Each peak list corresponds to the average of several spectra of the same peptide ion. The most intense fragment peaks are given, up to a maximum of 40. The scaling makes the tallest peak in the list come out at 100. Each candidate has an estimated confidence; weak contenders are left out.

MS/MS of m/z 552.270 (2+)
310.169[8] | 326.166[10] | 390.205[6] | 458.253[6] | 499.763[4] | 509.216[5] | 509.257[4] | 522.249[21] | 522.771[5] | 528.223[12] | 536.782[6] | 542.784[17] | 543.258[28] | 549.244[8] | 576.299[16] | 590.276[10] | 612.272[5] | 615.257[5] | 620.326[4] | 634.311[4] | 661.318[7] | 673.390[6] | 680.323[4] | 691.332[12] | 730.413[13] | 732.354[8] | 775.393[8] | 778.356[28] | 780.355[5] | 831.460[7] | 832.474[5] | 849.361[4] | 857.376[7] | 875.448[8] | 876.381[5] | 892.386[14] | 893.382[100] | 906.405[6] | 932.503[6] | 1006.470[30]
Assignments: y4 at 390.205 | y6 at 576.299 | y7 at 691.332 | y8 at 778.356 | y9 at 893.382 | y10 at 1006.470 | b3 at 326.166 | b5 at 528.223 | b6 at 615.257 | precursor-H2O^2+ at 543.258
Putative peptide: PIDSDSVTGGR
Conf.: 0.99
Other candidates: none in contention
Molecular formula: C44H74N14O19
Stretches of unproven order: T8-R11

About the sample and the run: The sample comes from Zea mays. Fragmentation was done with CID.